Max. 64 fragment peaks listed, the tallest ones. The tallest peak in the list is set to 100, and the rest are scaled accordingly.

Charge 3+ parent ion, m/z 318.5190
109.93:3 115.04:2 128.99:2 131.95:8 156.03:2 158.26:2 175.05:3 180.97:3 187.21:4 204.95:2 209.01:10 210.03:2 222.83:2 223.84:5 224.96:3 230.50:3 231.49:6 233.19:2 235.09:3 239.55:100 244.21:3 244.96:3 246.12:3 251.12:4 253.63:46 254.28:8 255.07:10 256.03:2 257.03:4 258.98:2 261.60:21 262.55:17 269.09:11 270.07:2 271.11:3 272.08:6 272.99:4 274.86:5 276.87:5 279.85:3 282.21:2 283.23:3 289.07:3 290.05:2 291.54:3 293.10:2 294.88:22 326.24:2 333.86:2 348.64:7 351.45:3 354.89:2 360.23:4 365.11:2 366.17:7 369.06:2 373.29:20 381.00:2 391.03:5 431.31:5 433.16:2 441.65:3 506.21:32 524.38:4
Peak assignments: b2+ = 209.01 | b4-H2O++ or b4-NH3++ = 253.63 | y7+++ = 294.88 | y3+ = 360.23 | y6++ = 373.29 | y4+ = 431.31
Ranked matches:
1. AHWKAGKR - very high, 99%
Modifications: none
Explained intensity: 23%
Bonds covered: 4 of 7
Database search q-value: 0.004
Neutral mass: 952.535 Da
Cleavage: one end was not made by the enzyme

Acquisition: The analysed material came from Schizosaccharomyces pombe OY26. Experimental condition: strain: oy26; material: whole cell lysate; extract: in-gel digest with AspN. Proteins were proteolysed with Asp-N. Note that the data were acquired on LTQ Orbitrap Elite with CID fragmentation. Fragment masses are of low resolution, good to about 0.5 m/z.